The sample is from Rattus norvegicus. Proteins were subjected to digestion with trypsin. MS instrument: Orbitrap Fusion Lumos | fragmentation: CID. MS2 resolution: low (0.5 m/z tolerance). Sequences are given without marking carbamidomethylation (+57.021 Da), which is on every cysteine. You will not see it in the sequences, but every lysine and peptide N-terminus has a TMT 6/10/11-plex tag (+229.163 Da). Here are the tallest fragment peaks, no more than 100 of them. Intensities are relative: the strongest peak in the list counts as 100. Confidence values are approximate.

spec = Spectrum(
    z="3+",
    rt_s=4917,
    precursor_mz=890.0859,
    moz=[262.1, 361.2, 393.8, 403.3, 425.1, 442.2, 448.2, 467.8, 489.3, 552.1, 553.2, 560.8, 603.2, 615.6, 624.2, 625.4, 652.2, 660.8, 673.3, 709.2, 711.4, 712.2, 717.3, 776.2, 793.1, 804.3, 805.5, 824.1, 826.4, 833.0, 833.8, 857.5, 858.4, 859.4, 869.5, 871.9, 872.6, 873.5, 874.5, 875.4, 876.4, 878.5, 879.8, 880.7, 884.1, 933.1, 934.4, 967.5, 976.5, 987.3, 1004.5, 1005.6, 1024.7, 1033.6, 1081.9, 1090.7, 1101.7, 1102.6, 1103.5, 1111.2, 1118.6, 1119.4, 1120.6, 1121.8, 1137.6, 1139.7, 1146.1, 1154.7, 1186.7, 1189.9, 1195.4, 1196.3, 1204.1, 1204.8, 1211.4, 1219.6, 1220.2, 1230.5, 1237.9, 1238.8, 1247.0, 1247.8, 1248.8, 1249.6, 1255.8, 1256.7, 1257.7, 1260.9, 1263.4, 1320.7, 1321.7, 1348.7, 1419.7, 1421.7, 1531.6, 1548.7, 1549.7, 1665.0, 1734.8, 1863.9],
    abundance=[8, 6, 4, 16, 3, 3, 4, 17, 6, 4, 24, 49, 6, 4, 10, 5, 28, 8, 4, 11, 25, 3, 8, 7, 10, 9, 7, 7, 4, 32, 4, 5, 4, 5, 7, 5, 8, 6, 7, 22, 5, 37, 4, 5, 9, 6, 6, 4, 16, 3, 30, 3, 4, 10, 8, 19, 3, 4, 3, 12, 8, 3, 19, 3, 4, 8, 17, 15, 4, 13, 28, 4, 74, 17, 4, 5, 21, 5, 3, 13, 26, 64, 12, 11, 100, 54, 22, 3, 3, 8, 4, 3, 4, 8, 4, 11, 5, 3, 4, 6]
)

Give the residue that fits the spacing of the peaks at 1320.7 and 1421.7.
Gap of 101.0 observed, consistent with residue mass 101.0 for threonine (T).

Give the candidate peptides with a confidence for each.
MQNNSAENETAEGEEKGESR
Chance of being right: 99%

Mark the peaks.
262.1 = y2, 448.2 = y4, 403.3 = y5²⁺, 934.4 = y6, 467.8 = y6²⁺, 1120.6 = y8, 560.8 = y8²⁺, 1320.7 = y10, 660.8 = y10²⁺, 1421.7 = y11, 711.4 = y11²⁺, 776.2 = y12²⁺, 833.0 = y13²⁺, 933.1 = y15²⁺, 1033.6 = y17²⁺, 1090.7 = y18²⁺, 1154.7 = y19²⁺, 361.2 = b1, 489.3 = b2, 603.2 = b3, 717.3 = b4, 804.3 = b5, 875.4 = b6, 1004.5 = b7, 1118.6 = b8, 1348.7 = b10, 1419.7 = b11, 1548.7 = b12, 1734.8 = b14, 1863.9 = b15, 1111.2 = b16²⁺, 1139.7 = b17²⁺, 1204.1 = b18²⁺, 857.5 = b6-H2O, 1230.5 = b9-NH3, 1238.8 = b19-H2O²⁺, 652.2 = y10-H2O²⁺ or y10-NH3²⁺, 976.5 = y16²⁺ or a7, 1247.8 = b19²⁺ or b9, 884.1 = prec-H2O³⁺, 876.4 = b6 13C, 1005.6 = b7 13C, 1121.8 = y8 13C, 1321.7 = y10 13C, 1549.7 = b12 13C

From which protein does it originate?
Non-muscle caldesmon (Cald1, Q62736), residues 131 to 150.

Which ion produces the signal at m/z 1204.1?
m/z 1204.1 is labelled b18²⁺, which refers to the first 18 residues (MQNNSAENETAEGEEKGE), charge 2+.